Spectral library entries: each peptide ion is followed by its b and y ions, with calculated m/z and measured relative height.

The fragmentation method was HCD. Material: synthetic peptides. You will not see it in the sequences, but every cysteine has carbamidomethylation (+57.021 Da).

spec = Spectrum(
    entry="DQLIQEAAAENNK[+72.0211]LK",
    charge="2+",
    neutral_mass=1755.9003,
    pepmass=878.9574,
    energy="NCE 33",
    mz_array=[244.09, 357.18, 1159.60, 147.11, 1287.65, 959.52, 1030.55, 888.48, 817.44, 688.40, 470.26, 460.31, 1400.74],
    intensity_array=[1000, 839, 204, 203, 195, 189, 179, 137, 130, 114, 107, 75, 58],
    ion=["b2", "b3", "y10", "y1", "y11", "y8", "y9", "y7", "y6", "y5", "b4", "y3", "y12"]
)

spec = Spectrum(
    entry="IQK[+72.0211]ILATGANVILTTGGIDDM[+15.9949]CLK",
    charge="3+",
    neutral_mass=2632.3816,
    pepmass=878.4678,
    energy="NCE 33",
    mz_array=[442.27, 147.11, 591.35, 242.15, 555.35, 1024.44, 668.43, 739.47, 840.52, 541.81],
    intensity_array=[1000, 469, 453, 424, 403, 349, 288, 236, 215, 186],
    ion=["b3", "y1", "b11^2+", "b2", "b4", "y9", "b5", "b6", "b7", "b10^2+"]
)

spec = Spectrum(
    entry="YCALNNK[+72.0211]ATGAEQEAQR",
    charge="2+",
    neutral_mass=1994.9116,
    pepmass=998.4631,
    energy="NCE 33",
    mz_array=[1060.50, 989.46, 888.42, 916.93, 1488.70, 1260.62, 1374.66, 760.36, 631.32, 175.12, 374.21, 1601.79, 831.40, 1672.82, 503.26, 303.18],
    intensity_array=[1000, 813, 601, 601, 557, 405, 368, 227, 199, 189, 178, 150, 145, 137, 112, 68],
    ion=["y10", "y9", "y8", "y16^2+", "y13", "y11", "y12", "y6", "y5", "y1", "y3", "y14", "y7", "y15", "y4", "y2"]
)

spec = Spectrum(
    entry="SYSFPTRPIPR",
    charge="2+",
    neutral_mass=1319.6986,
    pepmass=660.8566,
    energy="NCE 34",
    mz_array=[251.10, 175.12, 338.13, 482.31, 1049.54, 272.17, 836.51, 492.29, 418.76, 839.40, 535.81, 1146.59, 1070.61, 617.34, 983.58, 319.71, 936.46],
    intensity_array=[1000, 971, 833, 704, 488, 435, 423, 327, 319, 310, 204, 199, 133, 130, 72, 49, 45],
    ion=["b2", "y1", "b3", "y4", "b9", "y2", "y7", "y8^2+", "y7^2+", "b7", "y9^2+", "b10", "y9", "y10^2+", "y8", "y5^2+", "b8"]
)

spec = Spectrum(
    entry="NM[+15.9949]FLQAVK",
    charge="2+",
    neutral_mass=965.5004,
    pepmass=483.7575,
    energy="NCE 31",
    mz_array=[147.11, 705.43, 262.09, 317.22, 558.36, 445.28, 246.18, 409.15, 426.74, 852.46, 223.14],
    intensity_array=[1000, 643, 401, 386, 355, 350, 192, 175, 135, 82, 19],
    ion=["y1", "y6", "b2", "y3", "y5", "y4", "y2", "b3", "y7^2+", "y7", "y4^2+"]
)

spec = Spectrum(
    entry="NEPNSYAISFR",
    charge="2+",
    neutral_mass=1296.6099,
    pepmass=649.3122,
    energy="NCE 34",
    mz_array=[1054.53, 957.48, 843.44, 593.34, 756.40, 409.22, 522.30, 527.77, 175.12, 244.09, 322.19, 341.15, 592.29, 542.22],
    intensity_array=[1000, 409, 401, 372, 244, 233, 173, 172, 146, 114, 48, 22, 22, 10],
    ion=["y9", "y8", "y7", "y5", "y6", "y3", "y4", "y9^2+", "y1", "b2", "y2", "b3", "y10^2+", "b5"]
)

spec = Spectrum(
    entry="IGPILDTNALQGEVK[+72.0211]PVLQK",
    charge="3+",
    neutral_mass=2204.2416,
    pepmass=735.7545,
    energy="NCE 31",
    mz_array=[584.38, 1069.63, 895.49, 784.49, 147.11, 442.28, 883.56, 388.26, 1008.57, 392.75, 1197.68, 171.11, 275.17, 268.17, 710.41, 1012.60, 824.45, 609.36, 1322.70, 381.25, 1136.63, 138.09, 292.69, 244.17, 599.35, 494.33, 748.43],
    intensity_array=[1000, 534, 492, 487, 461, 335, 232, 214, 157, 143, 126, 116, 93, 76, 71, 69, 69, 59, 51, 51, 49, 34, 33, 26, 19, 14, 12],
    ion=["y5", "y9", "b9", "y6", "y1", "y7^2+", "y7", "y3", "b10", "y6^2+", "y10", "b2", "y2", "b3", "b7", "y8", "b8", "b6", "b13", "b4", "b11", "y2^2+", "y5^2+", "y4^2+", "y10^2+", "b5", "y13^2+"]
)